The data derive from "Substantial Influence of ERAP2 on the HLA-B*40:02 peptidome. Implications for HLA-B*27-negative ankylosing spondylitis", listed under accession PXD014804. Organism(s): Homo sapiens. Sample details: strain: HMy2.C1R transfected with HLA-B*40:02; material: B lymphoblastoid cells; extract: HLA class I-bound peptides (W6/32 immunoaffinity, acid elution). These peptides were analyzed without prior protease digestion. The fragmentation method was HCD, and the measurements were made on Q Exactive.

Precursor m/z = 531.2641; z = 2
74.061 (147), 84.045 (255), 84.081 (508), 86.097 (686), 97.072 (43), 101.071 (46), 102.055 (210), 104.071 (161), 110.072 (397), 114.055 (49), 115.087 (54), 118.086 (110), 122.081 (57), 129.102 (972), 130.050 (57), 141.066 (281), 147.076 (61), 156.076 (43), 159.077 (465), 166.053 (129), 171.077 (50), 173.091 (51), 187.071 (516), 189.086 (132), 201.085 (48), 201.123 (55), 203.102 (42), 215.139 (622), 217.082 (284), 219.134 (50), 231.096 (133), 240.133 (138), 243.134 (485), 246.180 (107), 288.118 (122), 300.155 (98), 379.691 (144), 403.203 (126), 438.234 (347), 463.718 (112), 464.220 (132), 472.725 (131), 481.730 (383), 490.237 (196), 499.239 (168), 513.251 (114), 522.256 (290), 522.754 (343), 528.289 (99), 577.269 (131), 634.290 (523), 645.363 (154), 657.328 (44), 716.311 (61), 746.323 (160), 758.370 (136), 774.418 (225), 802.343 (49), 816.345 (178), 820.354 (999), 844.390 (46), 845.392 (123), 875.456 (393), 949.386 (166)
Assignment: GETENREKV
Reliability: 0.98
Mods: none; Error: -1.2 ppm; Backbone bonds with an ion: 5 of 8; Observed mass: 1060.514 Da
Assigned peaks: imm T at 74.061, imm E-H2O at 84.045, imm K-NH3 at 84.081, imm E at 102.055, y1+ at 118.086, a2+ at 159.077, b2+ at 187.071, y2+ at 246.180, b3+ at 288.118, y7++ at 438.234, b8-H2O++ at 463.718, b8-H2O++ iso1 at 464.220, b8++ at 472.725, p-H2O++ at 522.256, p-NH3++ at 522.754, int NREK at 528.289, y5+ at 645.363, b7+ at 816.345, y7+ at 875.456